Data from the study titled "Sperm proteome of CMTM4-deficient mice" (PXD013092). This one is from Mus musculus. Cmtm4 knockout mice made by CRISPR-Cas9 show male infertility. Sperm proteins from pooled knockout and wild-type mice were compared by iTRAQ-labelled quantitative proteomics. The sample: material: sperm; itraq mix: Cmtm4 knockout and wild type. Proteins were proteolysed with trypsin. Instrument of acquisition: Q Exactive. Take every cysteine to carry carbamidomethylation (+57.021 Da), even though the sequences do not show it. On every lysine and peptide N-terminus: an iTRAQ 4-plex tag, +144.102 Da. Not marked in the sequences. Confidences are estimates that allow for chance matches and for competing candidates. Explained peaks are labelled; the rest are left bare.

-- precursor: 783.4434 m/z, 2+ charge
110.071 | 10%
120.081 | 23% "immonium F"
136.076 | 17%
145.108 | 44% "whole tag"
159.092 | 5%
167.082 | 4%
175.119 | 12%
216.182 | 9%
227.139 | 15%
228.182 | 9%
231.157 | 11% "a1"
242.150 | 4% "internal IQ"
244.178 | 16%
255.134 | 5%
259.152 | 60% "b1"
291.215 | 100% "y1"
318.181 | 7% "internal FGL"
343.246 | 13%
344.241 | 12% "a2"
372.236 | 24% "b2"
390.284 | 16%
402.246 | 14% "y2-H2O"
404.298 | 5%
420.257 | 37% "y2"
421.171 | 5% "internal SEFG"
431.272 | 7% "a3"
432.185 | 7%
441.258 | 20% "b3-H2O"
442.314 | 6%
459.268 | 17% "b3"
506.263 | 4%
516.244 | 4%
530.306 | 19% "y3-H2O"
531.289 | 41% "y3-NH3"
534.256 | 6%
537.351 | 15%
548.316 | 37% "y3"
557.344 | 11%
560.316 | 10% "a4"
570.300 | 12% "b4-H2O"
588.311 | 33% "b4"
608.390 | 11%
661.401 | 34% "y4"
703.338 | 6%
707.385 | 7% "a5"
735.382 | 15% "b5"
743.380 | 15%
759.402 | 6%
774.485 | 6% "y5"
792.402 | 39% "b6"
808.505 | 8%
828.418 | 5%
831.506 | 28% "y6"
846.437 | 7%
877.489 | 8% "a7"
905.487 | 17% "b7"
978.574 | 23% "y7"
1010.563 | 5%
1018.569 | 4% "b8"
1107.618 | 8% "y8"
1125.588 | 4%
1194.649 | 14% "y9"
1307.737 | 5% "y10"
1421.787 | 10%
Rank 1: NLSEFGLIQEK
Estimated confidence: firm, 99%
Modifications: only the fixed ones; Chemical formula: C65[13C]6H116N16[15N]2O21; Calculated mass: 1564.8704 Da; Precursor error: +1.2 ppm; Share of listed intensity explained: 73%; Backbone bonds with an ion: 10 of 10; Observed mass: 1564.872 Da